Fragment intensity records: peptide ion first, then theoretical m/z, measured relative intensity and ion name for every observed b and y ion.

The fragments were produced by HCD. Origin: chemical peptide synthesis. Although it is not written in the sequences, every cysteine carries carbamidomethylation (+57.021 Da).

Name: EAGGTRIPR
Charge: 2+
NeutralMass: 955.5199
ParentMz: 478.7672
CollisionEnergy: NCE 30
peak_list:
  - [175.119, 33, "y1"]
  - [201.087, 11, "b2"]
  - [272.172, 36, "y2"]
  - [315.130, 10, "b4"]
  - [350.217, 3, "y6^2"]
  - [378.727, 10, "y7^2"]
  - [385.256, 19, "y3"]
  - [414.246, 100, "y8^2"]
  - [572.279, 14, "b6"]
  - [685.363, 15, "b7"]
  - [756.448, 3, "y7"]
  - [782.416, 9, "b8"]

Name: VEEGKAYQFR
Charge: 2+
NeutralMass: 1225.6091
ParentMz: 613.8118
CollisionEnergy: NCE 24
peak_list:
  - [229.118, 4, "b2"]
  - [358.161, 1, "b3"]
  - [435.235, 2, "y7^2"]
  - [499.756, 8, "y8^2"]
  - [564.278, 5, "y9^2"]
  - [613.309, 5, "y4"]
  - [614.314, 100, "b6"]
  - [684.346, 5, "y5"]
  - [869.463, 3, "y7"]
  - [998.505, 3, "y8"]

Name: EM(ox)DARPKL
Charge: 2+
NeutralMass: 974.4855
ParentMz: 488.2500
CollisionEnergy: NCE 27
peak_list:
  - [132.102, 14, "y1"]
  - [260.197, 6, "y2"]
  - [277.085, 19, "b2"]
  - [292.698, 20, "y5^2"]
  - [350.211, 6, "y6^2"]
  - [357.250, 38, "y3"]
  - [392.112, 5, "b3"]
  - [422.703, 60, "b7^2"]
  - [423.729, 33, "y7^2"]
  - [513.351, 21, "y4"]
  - [584.388, 40, "y5"]
  - [619.250, 21, "b5"]
  - [699.415, 100, "y6"]
  - [716.303, 3, "b6"]
  - [844.398, 12, "b7"]
  - [846.450, 3, "y7"]

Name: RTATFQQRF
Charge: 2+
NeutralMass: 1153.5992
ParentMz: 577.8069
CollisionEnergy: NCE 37
peak_list:
  - [166.086, 5, "y1"]
  - [258.156, 1, "b2"]
  - [322.187, 2, "y2"]
  - [329.193, 2, "b3"]
  - [353.188, 2, "b6^2"]
  - [430.241, 10, "b4"]
  - [450.246, 2, "y3"]
  - [495.267, 14, "b8^2"]
  - [577.309, 20, "b5"]
  - [578.305, 100, "y4"]
  - [705.368, 20, "b6"]
  - [725.373, 5, "y5"]
  - [826.421, 6, "y6"]
  - [833.426, 10, "b7"]
  - [897.458, 14, "y7"]
  - [998.505, 18, "y8"]

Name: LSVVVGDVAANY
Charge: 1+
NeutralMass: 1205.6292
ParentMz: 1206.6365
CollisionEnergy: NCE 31
peak_list:
  - [182.081, 2, "y1"]
  - [201.123, 7, "b2"]
  - [296.124, 14, "y2"]
  - [300.192, 54, "b3"]
  - [367.161, 5, "y3"]
  - [399.260, 100, "b4"]
  - [438.198, 4, "y4"]
  - [498.329, 31, "b5"]
  - [537.267, 2, "y5"]
  - [555.350, 9, "b6"]
  - [670.377, 53, "b7"]
  - [769.445, 14, "b8"]
  - [808.384, 4, "y8"]
  - [840.483, 10, "b9"]
  - [911.520, 5, "b10"]

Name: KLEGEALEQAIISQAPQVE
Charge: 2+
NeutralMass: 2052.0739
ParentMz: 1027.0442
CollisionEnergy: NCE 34
peak_list:
  - [148.060, 8, "y1"]
  - [242.186, 2, "b2"]
  - [247.129, 7, "y2"]
  - [375.187, 7, "y3"]
  - [472.240, 100, "y4"]
  - [499.761, 4, "b9^2"]
  - [535.280, 11, "b10^2"]
  - [543.277, 14, "y5"]
  - [557.293, 5, "b5"]
  - [591.822, 4, "b11^2"]
  - [628.330, 9, "b6"]
  - [648.364, 2, "b12^2"]
  - [691.880, 1, "b13^2"]
  - [741.414, 10, "b7"]
  - [758.368, 1, "y7"]
  - [791.428, 4, "b15^2"]
  - [870.457, 9, "b8"]
  - [871.452, 2, "y8"]
  - [998.515, 7, "b9"]
  - [1069.552, 19, "b10"]
  - [1182.636, 17, "b11"]
  - [1183.632, 5, "y11"]
  - [1295.721, 5, "b12"]

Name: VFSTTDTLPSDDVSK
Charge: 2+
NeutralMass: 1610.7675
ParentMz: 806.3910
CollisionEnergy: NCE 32
peak_list:
  - [147.113, 3, "y1"]
  - [234.145, 7, "y2"]
  - [247.144, 24, "b2"]
  - [333.213, 5, "y3"]
  - [334.176, 7, "b3"]
  - [448.240, 7, "y4"]
  - [563.267, 3, "y5"]
  - [650.299, 4, "y6"]
  - [651.298, 2, "b6"]
  - [747.352, 100, "y7"]
  - [752.346, 1, "b7"]
  - [860.436, 16, "y8"]
  - [961.484, 14, "y9"]
  - [962.483, 5, "b9"]
  - [1076.511, 16, "y10"]
  - [1177.558, 15, "y11"]
  - [1278.606, 7, "y12"]
  - [1365.638, 20, "y13"]